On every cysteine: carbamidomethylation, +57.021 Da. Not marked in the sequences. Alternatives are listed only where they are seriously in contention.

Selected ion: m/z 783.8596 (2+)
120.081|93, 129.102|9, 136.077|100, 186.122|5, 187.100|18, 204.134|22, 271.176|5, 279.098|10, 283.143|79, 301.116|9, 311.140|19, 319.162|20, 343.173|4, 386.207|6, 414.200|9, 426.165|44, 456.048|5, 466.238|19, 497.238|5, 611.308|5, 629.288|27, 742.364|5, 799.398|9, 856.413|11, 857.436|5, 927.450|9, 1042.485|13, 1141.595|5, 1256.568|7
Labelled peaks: 204.134: y2 +GK, 319.162: y3 +D, 466.238: y4 +F, 629.288: y5 +Y, 742.364: y6 +I, 799.398: y7 +G, 856.413: y8 +G, 927.450: y9 +A, 1042.485: y10 +D, 1256.568: y12 +DV, 311.140: b2 +FY, 426.165: b3 +D, 129.102: y1-H2O, 186.122: y2-H2O, 283.143: a2, 279.098: internal YD, 301.116: internal DAGG, 120.081: Imm-F, 136.077: Imm-Y
Peptide candidates:
1. FYDVDAGGIYFDGK, probability 0.99
PTMs: none
Molecular formula: C74H99N15O23
Monoisotopic mass: 1565.7038 Da
Precursor error: +0.5 ppm
Explained intensity: 88%
Bonds covered: 11 of 13
From protein: ABC transporter, ATP-binding/permease protein (SP_2073, A0A0H2US37)
Species: Streptococcus pneumoniae
Precursor neutral mass: 1565.705 Da
Stretches of unproven order: F1-Y2, G13-K14

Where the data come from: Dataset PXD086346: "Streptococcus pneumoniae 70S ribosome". Sampled organism(s): Streptococcus pneumoniae TIGR4. The sample: strain: TIGR4; material: purified 70S ribosome; genotype: wild type; extract: in-gel trypsin digest, three gel slices. The sample was digested using trypsin. Measured on Q Exactive HF.